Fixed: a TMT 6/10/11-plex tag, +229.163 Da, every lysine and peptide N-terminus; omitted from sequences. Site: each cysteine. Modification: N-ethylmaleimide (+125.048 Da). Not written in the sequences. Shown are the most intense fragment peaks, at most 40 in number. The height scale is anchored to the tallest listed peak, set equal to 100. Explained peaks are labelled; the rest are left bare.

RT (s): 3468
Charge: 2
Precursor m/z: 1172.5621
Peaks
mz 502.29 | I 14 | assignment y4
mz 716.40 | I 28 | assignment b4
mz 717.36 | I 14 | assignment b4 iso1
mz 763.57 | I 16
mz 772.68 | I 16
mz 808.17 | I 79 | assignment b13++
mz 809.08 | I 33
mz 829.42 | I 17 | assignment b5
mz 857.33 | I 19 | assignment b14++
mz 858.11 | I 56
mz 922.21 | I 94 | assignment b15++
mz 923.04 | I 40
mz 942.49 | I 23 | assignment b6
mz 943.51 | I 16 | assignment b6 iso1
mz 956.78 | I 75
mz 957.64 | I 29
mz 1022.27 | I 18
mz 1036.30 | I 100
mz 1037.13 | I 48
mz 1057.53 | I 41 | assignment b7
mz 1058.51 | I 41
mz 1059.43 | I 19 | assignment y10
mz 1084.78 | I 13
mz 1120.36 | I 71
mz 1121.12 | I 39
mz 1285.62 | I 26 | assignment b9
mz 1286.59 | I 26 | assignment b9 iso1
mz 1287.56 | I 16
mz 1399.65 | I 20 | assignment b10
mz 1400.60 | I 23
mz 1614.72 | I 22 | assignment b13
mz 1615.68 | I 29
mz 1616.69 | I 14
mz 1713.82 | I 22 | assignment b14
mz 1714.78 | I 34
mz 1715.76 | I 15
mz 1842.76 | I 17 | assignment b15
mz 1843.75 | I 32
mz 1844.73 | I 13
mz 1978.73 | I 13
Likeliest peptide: HPHDIIDDINSGAVECPAS
Posterior probability: 0.99
Modifications: only the fixed ones
Calculated monoisotopic mass: 2343.1004 Da
Intensity explained: 39%
Backbone bonds with an ion: 9 of 18
Protein match: Large ribosomal subunit protein uL11 (Rpl12, P35979)
Protein positions: 147-165
Neutral mass: 2343.110 Da
Order taken from the database: H1-D4, D8-I9, S11-A13, C16-S19

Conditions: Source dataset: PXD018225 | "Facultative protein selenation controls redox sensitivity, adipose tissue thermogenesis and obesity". The specimen is from Mus musculus. The peptides result from digestion with trypsin. Mass spectrometer: LTQ Orbitrap Velos. Fragmentation method: CID. Expect fragment mass errors of up to 0.5 m/z.